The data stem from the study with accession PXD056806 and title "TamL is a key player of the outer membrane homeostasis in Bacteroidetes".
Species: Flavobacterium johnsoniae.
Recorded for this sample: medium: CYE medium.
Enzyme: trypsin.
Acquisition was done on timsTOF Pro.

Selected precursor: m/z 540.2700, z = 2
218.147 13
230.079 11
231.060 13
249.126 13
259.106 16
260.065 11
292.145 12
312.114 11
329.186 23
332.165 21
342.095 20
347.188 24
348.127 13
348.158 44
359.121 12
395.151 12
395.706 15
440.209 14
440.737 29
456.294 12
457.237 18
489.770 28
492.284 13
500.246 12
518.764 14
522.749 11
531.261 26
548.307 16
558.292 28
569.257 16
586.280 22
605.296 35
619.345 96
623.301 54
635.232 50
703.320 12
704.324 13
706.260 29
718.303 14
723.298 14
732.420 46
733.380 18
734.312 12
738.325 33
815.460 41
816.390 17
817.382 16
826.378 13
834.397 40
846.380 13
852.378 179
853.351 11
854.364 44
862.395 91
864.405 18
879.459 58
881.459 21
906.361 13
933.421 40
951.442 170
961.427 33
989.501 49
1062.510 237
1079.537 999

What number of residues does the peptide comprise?
Number of residues: 9.

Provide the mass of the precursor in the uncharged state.
1078.525 Da; that is (m/z − 1.00728) times 2.

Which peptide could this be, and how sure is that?
1) KVNDEFEAK (99%)

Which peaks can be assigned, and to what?
y2 218.147 | y3-H2O 329.186 | y3 347.188 | b4-NH3 440.209 | b4 457.237 | precursor-H2O^2 531.261 | b5-NH3 569.257 | b5 586.280 | y5-H2O 605.296 | y5 623.301 | y6 738.325 | a7 834.397 | y7 852.378 | b7 862.395 | b8 933.421 | y8 951.442 | precursor 1079.537

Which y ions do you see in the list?
y2, y3, y5, y6, y7 and y8.

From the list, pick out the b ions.
b4, b5, b7 and b8.

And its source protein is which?
Ribonuclease Y (rny, A5FNQ7), residues 106 to 114.